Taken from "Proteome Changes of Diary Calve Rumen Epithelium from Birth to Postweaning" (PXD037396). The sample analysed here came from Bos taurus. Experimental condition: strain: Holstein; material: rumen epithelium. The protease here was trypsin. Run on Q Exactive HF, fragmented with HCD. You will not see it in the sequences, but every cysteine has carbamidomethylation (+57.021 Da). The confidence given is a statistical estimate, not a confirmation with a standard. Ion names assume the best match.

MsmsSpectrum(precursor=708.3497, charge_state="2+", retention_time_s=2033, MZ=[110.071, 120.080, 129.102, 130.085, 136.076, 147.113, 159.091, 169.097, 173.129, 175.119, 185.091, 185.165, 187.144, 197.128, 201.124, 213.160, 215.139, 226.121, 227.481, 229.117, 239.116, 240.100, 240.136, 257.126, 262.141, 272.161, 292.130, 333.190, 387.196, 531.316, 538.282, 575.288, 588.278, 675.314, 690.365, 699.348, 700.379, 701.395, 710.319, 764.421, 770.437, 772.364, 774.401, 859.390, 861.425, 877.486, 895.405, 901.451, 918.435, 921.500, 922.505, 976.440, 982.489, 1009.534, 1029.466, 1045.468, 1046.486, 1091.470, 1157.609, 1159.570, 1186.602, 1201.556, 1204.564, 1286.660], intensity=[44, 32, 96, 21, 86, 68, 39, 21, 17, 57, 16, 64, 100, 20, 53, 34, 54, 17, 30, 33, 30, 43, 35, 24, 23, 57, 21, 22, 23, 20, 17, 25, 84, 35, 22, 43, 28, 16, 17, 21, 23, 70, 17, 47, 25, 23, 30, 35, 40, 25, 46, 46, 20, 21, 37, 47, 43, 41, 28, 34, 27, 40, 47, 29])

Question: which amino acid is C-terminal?
K, lysine.

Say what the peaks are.
147.113 y1 +K, 588.278 y5, 675.314 y6 +S, 772.364 y7 +P, 859.390 y8 +S, 1045.468 y9 +W, 1201.556 y11 +GV, 215.139 b2 +TI, 272.161 b3 +G, 129.102 y1-H2O, 130.085 y1-NH3, 197.128 b2-H2O, 187.144 a2, 699.348 parent-H2O^2, 159.091 imm W

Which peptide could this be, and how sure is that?
TIGVWSPSPPSCK
Match probability: 99%